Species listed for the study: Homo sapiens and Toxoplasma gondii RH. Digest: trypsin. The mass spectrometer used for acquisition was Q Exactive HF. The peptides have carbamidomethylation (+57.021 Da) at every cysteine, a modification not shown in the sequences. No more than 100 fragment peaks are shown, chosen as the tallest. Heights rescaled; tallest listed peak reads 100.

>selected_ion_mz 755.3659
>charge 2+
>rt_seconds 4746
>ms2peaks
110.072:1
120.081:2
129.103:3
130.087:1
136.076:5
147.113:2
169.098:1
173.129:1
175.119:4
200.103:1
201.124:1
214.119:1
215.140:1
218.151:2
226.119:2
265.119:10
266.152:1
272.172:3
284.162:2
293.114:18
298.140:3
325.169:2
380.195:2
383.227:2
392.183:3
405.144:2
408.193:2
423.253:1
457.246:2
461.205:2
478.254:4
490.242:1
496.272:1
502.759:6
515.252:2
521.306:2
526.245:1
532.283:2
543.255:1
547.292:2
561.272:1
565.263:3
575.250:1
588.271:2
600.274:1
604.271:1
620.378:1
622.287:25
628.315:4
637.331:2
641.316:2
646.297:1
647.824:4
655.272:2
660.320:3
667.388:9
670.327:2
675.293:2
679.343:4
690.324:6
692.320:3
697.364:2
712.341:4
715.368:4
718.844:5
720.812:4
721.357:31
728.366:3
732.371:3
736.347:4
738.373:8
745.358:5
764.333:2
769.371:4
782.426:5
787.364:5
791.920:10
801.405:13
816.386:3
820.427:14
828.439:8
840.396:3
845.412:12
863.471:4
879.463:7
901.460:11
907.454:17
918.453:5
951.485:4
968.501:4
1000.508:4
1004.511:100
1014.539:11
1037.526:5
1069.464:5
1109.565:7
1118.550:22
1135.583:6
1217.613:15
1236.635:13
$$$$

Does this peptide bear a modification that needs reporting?
None.

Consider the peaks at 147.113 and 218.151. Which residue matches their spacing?
Gap 71.038: alanine (A), residue mass 71.037.

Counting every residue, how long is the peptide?
Peptide length = 14 residues.

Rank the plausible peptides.
YEVNPSVVGSMEAK
Assignment confidence: secure, 99%
Other possibilities: none

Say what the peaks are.
147.113 (y1), 218.151 (y2), 565.263 (y5), 622.287 (y6), 721.357 (y7), 820.427 (y8), 907.454 (y9), 1004.511 (y10), 502.759 (y10²⁺), 1118.550 (y11), 1217.613 (y12), 293.114 (b2), 392.183 (b3), 129.103 (y1-H2O), 130.087 (y1-NH3), 201.124 (y2-NH3), 461.205 (y4-NH3), 265.119 (a2), 214.119 (internal-VN), 266.152 (internal-PSV-H2O), 284.162 (internal-PSV), 383.227 (internal-PSVV), 405.144 (internal-GSME), 136.076 (imm. Y)

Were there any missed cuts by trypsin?
Missed sites: 0.

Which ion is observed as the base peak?
m/z 1004.511 is identified as y10, representing the last 10 residues (PSVVGSMEAK), charge 1+.